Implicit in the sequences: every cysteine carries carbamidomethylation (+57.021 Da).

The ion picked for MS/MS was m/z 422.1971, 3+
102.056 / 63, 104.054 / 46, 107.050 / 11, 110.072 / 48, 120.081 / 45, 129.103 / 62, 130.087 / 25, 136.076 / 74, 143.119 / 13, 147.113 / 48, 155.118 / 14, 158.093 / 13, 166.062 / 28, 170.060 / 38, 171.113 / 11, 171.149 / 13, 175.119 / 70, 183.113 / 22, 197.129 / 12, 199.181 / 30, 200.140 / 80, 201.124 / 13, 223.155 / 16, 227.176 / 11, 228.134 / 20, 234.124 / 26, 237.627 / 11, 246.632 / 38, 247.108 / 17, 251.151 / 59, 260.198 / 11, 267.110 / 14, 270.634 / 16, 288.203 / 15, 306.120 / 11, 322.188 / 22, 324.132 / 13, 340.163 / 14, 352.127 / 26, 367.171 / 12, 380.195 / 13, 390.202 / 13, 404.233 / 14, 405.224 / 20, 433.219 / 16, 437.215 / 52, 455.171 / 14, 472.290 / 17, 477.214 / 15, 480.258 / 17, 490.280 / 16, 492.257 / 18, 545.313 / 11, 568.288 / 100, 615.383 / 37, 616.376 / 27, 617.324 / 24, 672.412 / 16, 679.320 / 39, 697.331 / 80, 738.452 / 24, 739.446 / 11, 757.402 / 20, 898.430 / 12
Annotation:
y1 +R: 175.119
y2 +F: 322.188
y3 +T[Dehydrated]: 405.224
y4 +Y: 568.288
y5 +E: 697.331
b2 +LH: 251.151
b3 +E: 380.195
b4 +G: 437.215
y1-NH3: 158.093
y5-H2O: 679.320
y5-H2O++: 340.163
a2: 223.155
int(YT[Dehydrated]): 247.108
int(HE): 267.110
int(HEG-H2O): 306.120
int(HEG): 324.132
int(HEGM): 455.171
imm. E: 102.056
imm. M: 104.054
imm. H: 110.072
imm. F: 120.081
imm. Y: 136.076
Possible identities:
- LHEGMEYT[Dehydrated]FR [0.90]
PTMs: dehydration on T8
Chemical formula: C57H81N15O16S
Calculated monoisotopic mass: 1263.5706 Da
Precursor error: -0.9 ppm
Matched intensity: 48%
Bond coverage: 8 of 9
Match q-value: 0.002

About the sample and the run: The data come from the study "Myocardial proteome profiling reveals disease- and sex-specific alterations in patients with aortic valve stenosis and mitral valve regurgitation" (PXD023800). The sample comes from Homo sapiens. The sample: run type: pooled QC; method: Q Exactive HF-X, label-free data-dependent acquisition, unfractionated. enzyme=trypsin. For these spectra the fragmentation method was HCD.